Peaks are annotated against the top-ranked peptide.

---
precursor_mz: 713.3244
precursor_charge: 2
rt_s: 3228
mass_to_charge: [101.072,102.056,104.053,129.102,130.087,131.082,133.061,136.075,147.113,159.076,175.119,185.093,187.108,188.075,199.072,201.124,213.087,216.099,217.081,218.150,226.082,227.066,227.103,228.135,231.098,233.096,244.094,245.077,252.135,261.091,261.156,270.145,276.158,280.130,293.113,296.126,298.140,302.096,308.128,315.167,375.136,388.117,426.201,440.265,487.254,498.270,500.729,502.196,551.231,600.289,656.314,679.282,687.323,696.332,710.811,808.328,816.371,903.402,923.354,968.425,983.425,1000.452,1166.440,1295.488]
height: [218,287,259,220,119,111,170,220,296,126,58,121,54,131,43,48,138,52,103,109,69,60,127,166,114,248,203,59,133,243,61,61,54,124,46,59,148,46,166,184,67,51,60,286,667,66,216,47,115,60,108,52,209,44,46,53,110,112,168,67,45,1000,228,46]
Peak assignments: 175.119 is y1, 440.265 is y4, 600.289 is y5, 687.323 is y6, 816.371 is y7, 903.402 is y8, 1000.452 is y9, 500.729 is y9^2+, 199.072 is b2, 298.140 is b3, 426.201 is b4, 983.425 is y9-NH3, 280.130 is b3-H2O, 270.145 is a3, 315.167 is internal SVQ, 101.072 is imm Q, 102.056 is imm E
Sequence: [Gln->pyro-Glu]-QSVQPSESC[Carbamidomethyl]PPAR
Confidence in the match: very high, 99%
Modifications: cyclisation to pyroglutamate on the N-terminus and carbamidomethylation on C9
Formula: C58H92N18O22S
Calculated monoisotopic mass: 1424.6354 Da
Explained intensity: 35%
Bond coverage: 9 of 12
Protein's organism: Gallus gallus
Residues the ladder does not order: Q1-S2, P10-A12

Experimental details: Sample conditions: organism: Gallus gallus; fraction: high-pH fraction 7. The digestion used trypsin. The instrument was Q Exactive, and the fragmentation method was HCD.